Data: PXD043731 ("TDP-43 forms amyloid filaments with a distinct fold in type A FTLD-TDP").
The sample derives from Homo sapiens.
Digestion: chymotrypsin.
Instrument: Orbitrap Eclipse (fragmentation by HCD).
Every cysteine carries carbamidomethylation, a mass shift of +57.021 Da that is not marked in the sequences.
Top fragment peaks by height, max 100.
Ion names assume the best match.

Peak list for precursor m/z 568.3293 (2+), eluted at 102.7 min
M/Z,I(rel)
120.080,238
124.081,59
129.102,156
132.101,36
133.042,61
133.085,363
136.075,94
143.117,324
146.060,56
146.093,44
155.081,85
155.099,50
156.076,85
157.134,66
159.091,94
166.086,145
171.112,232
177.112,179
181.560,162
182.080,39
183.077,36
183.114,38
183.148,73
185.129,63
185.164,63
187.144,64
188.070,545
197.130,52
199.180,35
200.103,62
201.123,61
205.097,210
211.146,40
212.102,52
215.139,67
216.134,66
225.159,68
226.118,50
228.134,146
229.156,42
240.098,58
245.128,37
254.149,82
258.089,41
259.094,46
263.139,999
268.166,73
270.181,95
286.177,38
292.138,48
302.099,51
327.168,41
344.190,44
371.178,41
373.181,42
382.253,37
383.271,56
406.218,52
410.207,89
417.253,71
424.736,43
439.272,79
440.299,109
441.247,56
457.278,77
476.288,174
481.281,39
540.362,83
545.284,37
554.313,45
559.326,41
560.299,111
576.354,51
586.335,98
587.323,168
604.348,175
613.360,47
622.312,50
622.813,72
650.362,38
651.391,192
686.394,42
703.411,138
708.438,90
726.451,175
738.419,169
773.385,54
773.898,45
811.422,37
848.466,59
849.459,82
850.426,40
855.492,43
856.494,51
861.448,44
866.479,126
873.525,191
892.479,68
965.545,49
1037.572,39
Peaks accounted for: 166.09 = y1 | 263.14 = y2 | 410.21 = y3 | 651.39 = y5 | 738.42 = y6 | 866.48 = y7 | 965.55 = y8 | 171.11 = b2 | 270.18 = b3 | 613.36 = b6 | 726.45 = b7 | 873.53 = b8 | 245.13 = y2-H2O | 848.47 = y7-H2O | 849.46 = y7-NH3 | 424.74 = y7-H2O(2+) | 708.44 = b7-H2O | 856.49 = b8-NH3 | 143.12 = a2 | 559.33 = prec-H2O(2+) | 344.19 = internal QSK | 457.28 = internal QSKL | 476.29 = internal SKLF | 120.08 = immonium F
Top hit: GLVQSKLFPF (near certain)
Modifications: none
Elemental formula: C56H86N12O13
Precursor error: +0.3 ppm
Intensity explained: 39%
Backbone bonds with an ion: 8 of 9
Taxon: Homo sapiens
Precursor neutral mass: 1134.644 Da